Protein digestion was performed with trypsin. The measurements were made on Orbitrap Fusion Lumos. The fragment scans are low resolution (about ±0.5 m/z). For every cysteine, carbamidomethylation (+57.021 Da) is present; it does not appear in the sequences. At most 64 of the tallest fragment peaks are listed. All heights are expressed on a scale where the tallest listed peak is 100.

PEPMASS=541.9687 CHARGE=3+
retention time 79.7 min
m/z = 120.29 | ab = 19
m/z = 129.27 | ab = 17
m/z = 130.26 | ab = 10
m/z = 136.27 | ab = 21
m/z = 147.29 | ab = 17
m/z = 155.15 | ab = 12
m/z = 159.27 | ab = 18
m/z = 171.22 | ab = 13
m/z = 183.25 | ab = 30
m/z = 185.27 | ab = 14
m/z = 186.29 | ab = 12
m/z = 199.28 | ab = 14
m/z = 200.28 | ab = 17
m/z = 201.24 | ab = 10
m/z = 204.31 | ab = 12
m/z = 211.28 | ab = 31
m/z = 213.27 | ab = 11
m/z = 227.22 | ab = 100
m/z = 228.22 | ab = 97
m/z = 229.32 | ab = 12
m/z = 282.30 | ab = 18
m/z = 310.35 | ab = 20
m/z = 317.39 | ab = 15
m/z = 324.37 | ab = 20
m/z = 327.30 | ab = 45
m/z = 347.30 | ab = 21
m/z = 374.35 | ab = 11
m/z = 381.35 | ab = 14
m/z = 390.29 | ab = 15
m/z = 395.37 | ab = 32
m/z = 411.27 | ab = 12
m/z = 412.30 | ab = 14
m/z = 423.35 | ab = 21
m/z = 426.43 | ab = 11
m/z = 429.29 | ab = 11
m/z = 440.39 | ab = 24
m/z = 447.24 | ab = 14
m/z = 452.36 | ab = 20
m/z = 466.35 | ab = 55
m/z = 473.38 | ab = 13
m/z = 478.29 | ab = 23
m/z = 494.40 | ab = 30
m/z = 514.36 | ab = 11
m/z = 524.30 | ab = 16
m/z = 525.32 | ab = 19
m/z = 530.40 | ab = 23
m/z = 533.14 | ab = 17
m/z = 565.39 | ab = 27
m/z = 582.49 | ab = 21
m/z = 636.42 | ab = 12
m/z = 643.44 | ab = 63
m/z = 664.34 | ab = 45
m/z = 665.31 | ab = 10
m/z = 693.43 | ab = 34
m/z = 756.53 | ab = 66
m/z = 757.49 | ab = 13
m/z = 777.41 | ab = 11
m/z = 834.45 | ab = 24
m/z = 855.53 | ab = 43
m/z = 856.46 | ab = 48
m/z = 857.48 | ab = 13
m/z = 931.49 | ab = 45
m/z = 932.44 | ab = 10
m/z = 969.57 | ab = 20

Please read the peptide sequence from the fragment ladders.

The 3+ precursor ion, m/z 541.9687, has neutral mass 1622.884 Da.

y ions, from the C-terminus, starting at water plus a proton (19.018):
y1 147.29: +128.27 = K/Q
y 478.29: +331.00 = a gap (residues unknown)
y 664.34: +186.05 = W
y 777.41: +113.07 = L/I
y 834.45: +57.04 = G
y 931.49: +97.04 = P
Going from the last y ion to the whole peptide (MH+): 692.40 = a gap (residues unknown)

From a start of one proton (1.007), the b ions read from the N-terminal end:
b2 211.28: +210.27 = a gap that could be L/I + P
b3 324.37: +113.09 = L/I
b4 423.35: +98.98 = V
b5 494.40: +71.05 = A
b6 565.39: +70.99 = A
b7 693.43: +128.04 = K/Q

What the steps support is [210.27 Da]LVAA(K/Q)PGLW[331.00 Da](K/Q); they leave the rest open. L = Leu or Ile.

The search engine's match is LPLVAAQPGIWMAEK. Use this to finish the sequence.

210.27 = LP (calculated 210.137)
331.00 = MAE (calculated 331.120)
Total: 1622.885 Da calculated, 1622.884 Da from the precursor.

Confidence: 99%
Annotated peaks: 147.29 = y1, 159.27 = imm(W), 183.25 = a2, 211.28 = b2, 324.37 = b3, 347.30 = y3 or b7^2+, 395.37 = a4 or b8^2+, 423.35 = b4, 466.35 = y8^2+, 478.29 = y4, 494.40 = b5, 530.40 = y9^2+, 565.39 = b6, 664.34 = y5, 665.31 = y5 isotope, 693.43 = b7, 777.41 = y6, 834.45 = y7, 931.49 = y8, 932.44 = y8 isotope